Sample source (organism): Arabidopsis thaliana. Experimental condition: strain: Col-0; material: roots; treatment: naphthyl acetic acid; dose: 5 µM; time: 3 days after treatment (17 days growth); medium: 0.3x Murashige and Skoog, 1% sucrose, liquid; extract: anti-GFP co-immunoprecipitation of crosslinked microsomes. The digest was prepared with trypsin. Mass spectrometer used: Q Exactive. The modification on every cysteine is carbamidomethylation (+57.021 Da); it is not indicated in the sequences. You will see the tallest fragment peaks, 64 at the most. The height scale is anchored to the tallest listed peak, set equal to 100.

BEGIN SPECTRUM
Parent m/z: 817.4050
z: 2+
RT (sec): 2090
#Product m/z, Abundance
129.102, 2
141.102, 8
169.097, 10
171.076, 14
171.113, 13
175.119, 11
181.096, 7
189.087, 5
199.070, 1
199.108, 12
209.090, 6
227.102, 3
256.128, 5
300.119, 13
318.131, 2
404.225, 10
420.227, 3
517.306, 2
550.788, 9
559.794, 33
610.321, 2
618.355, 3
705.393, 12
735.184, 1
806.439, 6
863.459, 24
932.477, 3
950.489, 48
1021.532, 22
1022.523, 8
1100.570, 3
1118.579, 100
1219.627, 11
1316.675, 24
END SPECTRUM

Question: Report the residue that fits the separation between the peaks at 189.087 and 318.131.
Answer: Spacing 129.044 -> glutamate (E), residue mass 129.043.

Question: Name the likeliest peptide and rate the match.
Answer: TSEPTPASGTSTITQR
Confidence in the match: secure, 99%

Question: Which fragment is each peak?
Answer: 175.119 y1, 404.225 y3, 517.306 y4, 618.355 y5, 705.393 y6, 806.439 y7, 863.459 y8, 950.489 y9, 1021.532 y10, 1118.579 y11, 559.794 y11^2+, 1219.627 y12, 610.321 y12^2+, 1316.675 y13, 189.087 b2, 318.131 b3, 932.477 y9-H2O, 1100.570 y11-H2O, 550.788 y11-H2O^2+, 171.076 b2-H2O, 300.119 b3-H2O, 141.102 int(PA-CO), 169.097 int(PA), 171.113 int(PT-CO), 181.096 int(PT-H2O), 199.108 int(PT), 209.090 int(EP-H2O), 227.102 int(EP), 256.128 int(PAS)